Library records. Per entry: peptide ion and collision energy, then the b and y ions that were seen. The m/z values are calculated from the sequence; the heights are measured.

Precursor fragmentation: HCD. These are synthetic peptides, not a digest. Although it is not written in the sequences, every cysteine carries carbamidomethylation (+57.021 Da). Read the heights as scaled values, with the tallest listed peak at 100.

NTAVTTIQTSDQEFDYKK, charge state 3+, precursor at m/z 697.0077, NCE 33
-----
(147.1128, 9%) [y1]
(216.0979, 100%) [b2]
(275.2078, 14%) [y2]
(287.1350, 30%) [b3]
(386.2034, 6%) [b4]
(438.2711, 26%) [y3]
(553.2980, 18%) [y4]
(580.2669, 7%) [y9^2]
(630.7908, 7%) [y10^2]
(694.8201, 11%) [y11^2]
(700.3665, 24%) [y5]
(701.3828, 7%) [b7]
(751.3621, 13%) [y12^2]
(801.8859, 13%) [y13^2]
(829.4091, 15%) [y6]
(852.4098, 26%) [y14^2]
(901.9440, 12%) [y15^2]
(937.4625, 14%) [y16^2]
(957.4677, 17%) [y7]
(1072.4945, 19%) [y8]
(1159.5266, 33%) [y9]
(1260.5742, 52%) [y10]
(1388.6328, 20%) [y11]
(1389.6492, 15%) [b13]
(1501.7169, 3%) [y12]
-----

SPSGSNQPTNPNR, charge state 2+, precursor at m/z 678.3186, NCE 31
-----
(185.0921, 14%) [b2]
(329.1456, 11%) [b4]
(386.2146, 39%) [y3]
(634.8026, 26%) [y12^2]
(658.2791, 23%) [b7]
(698.3580, 100%) [y6]
(826.4166, 19%) [y7]
(940.4595, 16%) [y8]
(1027.4916, 12%) [y9]
(1084.5131, 24%) [y10]
(1171.5450, 12%) [y11]
-----

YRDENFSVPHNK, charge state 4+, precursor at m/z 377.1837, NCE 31
-----
(147.1128, 8%) [y1]
(160.5895, 1%) [b2^2]
(199.6110, 2%) [y3^2]
(218.1030, 4%) [b3^2]
(248.1373, 31%) [y4^2]
(261.1557, 28%) [y2]
(276.8169, 1%) [y7^3]
(282.6243, 2%) [b4^2]
(297.6715, 6%) [y5^2]
(320.1717, 9%) [b2]
(339.6457, 1%) [b5^2]
(341.1876, 4%) [y6^2]
(398.2146, 25%) [y3]
(413.1799, 1%) [b6^2]
(414.7218, 2%) [y7^2]
(435.1987, 25%) [b3]
(495.2674, 100%) [y4]
(564.2413, 28%) [b4]
(594.3358, 6%) [y5]
(678.2842, 22%) [b5]
(681.3679, 8%) [y6]
-----